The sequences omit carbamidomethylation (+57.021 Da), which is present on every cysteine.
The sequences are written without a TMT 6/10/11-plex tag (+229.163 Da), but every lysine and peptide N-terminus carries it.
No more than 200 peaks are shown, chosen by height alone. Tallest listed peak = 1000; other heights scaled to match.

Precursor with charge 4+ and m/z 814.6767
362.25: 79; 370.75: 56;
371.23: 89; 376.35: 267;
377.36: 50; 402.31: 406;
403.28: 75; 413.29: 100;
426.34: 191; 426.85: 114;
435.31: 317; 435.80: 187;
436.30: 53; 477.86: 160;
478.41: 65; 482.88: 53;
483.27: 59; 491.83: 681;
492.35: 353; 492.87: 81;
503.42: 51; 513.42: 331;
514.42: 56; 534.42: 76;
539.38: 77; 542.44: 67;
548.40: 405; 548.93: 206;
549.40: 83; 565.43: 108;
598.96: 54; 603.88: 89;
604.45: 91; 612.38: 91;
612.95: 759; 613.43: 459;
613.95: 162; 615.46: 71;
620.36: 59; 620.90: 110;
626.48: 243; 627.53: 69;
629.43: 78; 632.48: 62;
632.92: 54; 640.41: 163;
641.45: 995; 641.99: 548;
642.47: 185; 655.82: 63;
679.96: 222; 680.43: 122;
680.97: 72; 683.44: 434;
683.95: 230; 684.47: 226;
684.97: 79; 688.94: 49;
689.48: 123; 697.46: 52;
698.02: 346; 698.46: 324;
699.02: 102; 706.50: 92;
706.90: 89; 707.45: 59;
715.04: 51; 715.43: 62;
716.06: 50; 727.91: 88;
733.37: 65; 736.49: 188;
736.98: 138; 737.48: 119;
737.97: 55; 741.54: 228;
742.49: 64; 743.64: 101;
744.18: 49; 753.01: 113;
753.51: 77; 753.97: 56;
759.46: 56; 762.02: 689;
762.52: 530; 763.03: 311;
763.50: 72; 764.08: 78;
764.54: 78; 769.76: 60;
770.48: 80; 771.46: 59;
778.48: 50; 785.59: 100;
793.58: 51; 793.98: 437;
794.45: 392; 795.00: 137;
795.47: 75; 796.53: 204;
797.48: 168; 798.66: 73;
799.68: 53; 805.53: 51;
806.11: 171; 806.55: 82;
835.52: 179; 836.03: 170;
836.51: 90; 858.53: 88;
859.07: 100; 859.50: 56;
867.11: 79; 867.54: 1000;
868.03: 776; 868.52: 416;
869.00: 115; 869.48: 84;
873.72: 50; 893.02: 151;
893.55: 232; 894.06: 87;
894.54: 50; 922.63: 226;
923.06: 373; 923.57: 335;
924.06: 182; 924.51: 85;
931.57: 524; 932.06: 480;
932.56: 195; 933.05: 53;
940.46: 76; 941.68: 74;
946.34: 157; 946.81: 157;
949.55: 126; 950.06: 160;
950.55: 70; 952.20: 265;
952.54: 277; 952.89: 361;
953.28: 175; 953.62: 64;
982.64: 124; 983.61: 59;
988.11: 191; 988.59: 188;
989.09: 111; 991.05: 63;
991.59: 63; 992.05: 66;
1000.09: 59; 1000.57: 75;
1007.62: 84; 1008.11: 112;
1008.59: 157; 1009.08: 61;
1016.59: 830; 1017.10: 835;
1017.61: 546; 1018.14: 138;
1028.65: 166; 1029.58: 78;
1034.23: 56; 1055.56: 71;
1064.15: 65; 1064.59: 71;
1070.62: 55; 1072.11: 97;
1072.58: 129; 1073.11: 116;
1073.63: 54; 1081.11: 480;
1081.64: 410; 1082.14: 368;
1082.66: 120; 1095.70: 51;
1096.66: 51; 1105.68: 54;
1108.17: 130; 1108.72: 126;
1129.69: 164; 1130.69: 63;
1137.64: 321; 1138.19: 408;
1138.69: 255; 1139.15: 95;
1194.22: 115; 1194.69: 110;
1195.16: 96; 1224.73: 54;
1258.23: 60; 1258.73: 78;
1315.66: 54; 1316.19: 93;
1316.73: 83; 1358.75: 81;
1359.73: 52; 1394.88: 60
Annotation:
376.35 y1 +K
513.42 y2 +H
626.48 y3 +I
741.54 y4 +D
1028.65 y7 +SEA
1129.69 y8 +T
1358.75 y10 +TQ
793.98 y12++ +N(+0.98)L
867.54 y13++ +F
931.57 y14++ +Q
988.11 y15++ +L
1016.59 y16++ +G
1081.11 y17++ +E
1137.64 y18++ +L
1194.22 y19++ +I
402.31 b2 +GD
640.41 b4 +TH
435.31 b6++ +TQ
982.64 b7 +I
491.83 b7++
1095.70 b8 +L
548.40 b8++
1224.73 b9 +E
612.95 b9++
641.45 b10++ +G
1394.88 b11 +L
698.02 b11++
762.02 b12++ +Q
835.52 b13++ +F
893.02 b14++ +N(+0.98)
949.55 b15++ +L
371.23 b5++ or y4++
377.36 y1 iso1
403.28 b2 iso1
514.42 y2 iso1
627.53 y3 iso1
742.49 y4 iso1
983.61 b7 iso1
1029.58 y7 iso1
1130.69 y8 iso1
1359.73 y10 iso1
Assignment: GDTHTQILEGLQFN(+0.98)LTQTSEADIHK [95%]
PTMs: deamidation on N14
Precursor mass error: -1.5 ppm
Intensity explained: 34%
Bonds covered: 18 of 24
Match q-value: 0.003

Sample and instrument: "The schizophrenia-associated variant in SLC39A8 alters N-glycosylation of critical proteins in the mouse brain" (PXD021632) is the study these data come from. The digesting enzyme was trypsin. Setup: Orbitrap Fusion Lumos, CID. Fragment masses are of low resolution, good to about 0.5 m/z.